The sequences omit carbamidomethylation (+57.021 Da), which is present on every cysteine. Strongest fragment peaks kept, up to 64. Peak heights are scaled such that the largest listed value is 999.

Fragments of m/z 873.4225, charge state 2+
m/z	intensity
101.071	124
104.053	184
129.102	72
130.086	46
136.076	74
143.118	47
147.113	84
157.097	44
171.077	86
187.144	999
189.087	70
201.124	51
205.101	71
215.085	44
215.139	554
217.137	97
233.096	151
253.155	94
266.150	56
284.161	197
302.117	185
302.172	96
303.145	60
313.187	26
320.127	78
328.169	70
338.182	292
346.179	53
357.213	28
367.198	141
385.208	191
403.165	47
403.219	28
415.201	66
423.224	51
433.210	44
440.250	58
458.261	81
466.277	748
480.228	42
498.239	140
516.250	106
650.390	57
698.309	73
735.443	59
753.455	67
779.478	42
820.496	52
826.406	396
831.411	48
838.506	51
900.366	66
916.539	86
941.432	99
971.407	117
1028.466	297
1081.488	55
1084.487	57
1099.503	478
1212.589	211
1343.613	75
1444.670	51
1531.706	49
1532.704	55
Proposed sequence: TLSTMIASDTSGDYRK
Assignment confidence: almost certain, 99%
Mods: none; Molecular formula: C72H120N20O28S; Precursor mass error: +0.2 ppm; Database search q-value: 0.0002; Residues the ladder does not order: T1-L2, T10-D13, Y14-R15
Annotated peaks:
m/z 104.053: imm(M)
m/z 129.102: y1-H2O
m/z 130.086: y1-NH3
m/z 136.076: imm(Y)
m/z 147.113: y1
m/z 171.077: int(ST-H2O)
m/z 187.144: a2
m/z 189.087: int(ST)
m/z 201.124: int(LS)
m/z 205.101: int(TM-CO)
m/z 215.085: int(TM-H2O)
m/z 215.139: b2
m/z 233.096: int(TM)
m/z 284.161: b3-H2O
m/z 302.117: int(STM-H2O)
m/z 302.172: b3
m/z 320.127: int(STM)
m/z 328.169: int(TMI-H2O)
m/z 346.179: int(TMI)
m/z 385.208: b4-H2O
m/z 403.219: b4
m/z 433.210: int(LSTM)
m/z 466.277: y3
m/z 516.250: b5-H2O
m/z 826.406: y7
m/z 941.432: y8
m/z 1028.466: y9
m/z 1081.488: y10-H2O
m/z 1099.503: y10
m/z 1212.589: y11
m/z 1444.670: y13
m/z 1531.706: y14
m/z 1532.704: y14 isotope

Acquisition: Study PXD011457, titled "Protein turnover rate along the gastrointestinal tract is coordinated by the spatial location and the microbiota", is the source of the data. The origin of the sample is Mus musculus. Experimental condition: treatment: germ-free. Digestion enzyme: trypsin. Peptides were fragmented with HCD.